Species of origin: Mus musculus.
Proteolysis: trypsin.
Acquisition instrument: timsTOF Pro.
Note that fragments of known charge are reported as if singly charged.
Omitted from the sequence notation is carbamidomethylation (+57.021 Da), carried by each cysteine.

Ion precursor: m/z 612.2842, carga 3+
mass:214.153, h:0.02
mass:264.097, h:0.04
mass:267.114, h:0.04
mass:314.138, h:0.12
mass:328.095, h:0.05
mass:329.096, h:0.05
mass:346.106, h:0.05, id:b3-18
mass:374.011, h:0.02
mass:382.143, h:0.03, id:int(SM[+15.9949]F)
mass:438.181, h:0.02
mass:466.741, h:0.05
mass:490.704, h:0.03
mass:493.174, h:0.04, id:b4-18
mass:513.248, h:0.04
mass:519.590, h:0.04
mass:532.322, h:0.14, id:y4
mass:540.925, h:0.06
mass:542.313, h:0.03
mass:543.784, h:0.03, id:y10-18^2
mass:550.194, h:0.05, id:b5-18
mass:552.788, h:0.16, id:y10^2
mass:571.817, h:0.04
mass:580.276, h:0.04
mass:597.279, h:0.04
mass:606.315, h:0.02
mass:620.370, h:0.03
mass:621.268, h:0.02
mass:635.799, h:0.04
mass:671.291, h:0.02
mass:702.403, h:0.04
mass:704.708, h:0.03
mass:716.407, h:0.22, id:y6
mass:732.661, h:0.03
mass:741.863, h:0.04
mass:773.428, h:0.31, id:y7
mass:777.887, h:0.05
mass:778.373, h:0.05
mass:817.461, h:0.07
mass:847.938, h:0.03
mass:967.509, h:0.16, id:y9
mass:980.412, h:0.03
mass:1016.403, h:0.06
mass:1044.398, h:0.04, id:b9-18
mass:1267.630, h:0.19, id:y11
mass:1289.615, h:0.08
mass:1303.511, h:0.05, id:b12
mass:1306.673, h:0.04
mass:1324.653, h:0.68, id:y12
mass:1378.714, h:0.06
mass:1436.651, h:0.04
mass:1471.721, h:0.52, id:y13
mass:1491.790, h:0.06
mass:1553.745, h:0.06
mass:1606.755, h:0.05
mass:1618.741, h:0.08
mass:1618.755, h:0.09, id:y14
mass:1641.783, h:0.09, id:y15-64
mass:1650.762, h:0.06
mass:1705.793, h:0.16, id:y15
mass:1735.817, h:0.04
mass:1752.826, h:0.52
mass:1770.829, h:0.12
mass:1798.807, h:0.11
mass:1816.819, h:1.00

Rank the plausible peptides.
ESM[+15.9949]FGYHGHGPSPFLR
Estimated confidence: 0.99

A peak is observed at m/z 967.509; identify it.
m/z 967.509 is identified as y9, representing the last 9 residues (GHGPSPFLR), charge 1+.